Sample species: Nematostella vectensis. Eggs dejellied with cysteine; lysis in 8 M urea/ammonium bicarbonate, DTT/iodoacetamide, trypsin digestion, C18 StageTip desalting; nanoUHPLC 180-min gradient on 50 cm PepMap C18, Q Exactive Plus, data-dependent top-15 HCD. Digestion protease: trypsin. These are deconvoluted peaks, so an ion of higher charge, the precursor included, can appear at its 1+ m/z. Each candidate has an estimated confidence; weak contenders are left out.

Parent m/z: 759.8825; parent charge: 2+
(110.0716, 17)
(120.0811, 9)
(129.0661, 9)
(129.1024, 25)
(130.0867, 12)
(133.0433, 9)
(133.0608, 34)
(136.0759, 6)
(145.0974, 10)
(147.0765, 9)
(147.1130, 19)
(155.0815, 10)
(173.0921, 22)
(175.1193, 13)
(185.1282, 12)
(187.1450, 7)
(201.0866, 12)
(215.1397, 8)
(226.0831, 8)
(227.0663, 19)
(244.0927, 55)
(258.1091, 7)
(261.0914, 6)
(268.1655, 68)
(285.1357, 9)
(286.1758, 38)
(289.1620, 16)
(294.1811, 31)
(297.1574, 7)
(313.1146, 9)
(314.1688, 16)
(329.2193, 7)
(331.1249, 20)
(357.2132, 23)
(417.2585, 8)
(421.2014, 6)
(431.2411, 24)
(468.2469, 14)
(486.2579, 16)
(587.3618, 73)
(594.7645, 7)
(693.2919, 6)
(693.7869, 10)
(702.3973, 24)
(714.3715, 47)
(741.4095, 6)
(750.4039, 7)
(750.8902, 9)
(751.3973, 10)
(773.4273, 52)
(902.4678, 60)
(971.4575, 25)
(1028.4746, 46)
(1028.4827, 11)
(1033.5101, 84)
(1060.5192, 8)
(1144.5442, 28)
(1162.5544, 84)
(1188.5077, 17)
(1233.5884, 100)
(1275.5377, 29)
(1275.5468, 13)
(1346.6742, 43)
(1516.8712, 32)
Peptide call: ATLAEMEADGLKNR, almost certain
Theoretical neutral mass: 1517.7508 Da
Matched intensity: 60%
Bonds covered: 10 of 13
Source protein: Tropomyosin 3 (Q0ZDL9)
Residues: 36-49
Taxon: Nematostella vectensis
Ions assigned: y1 = 175.1193, y2 = 289.1620, y3 = 417.2585, y5 = 587.3618, y7 = 773.4273, y8 = 902.4678, y9 = 1033.5101, y10 = 1162.5544, y11 = 1233.5884, y12 = 1346.6742, b2 = 173.0921, b3 = 286.1758, b4 = 357.2132, b5 = 486.2579, y10-H2O = 1144.5442, b2-H2O = 155.0815, b3-H2O = 268.1655, b5-H2O = 468.2469, a2 = 145.0974, a4 = 329.2193, int LA = 185.1282, int TL-CO = 187.1450, int AE = 201.0866, int TL = 215.1397, int ADG = 244.0927, int EM = 261.0914, int LAE = 314.1688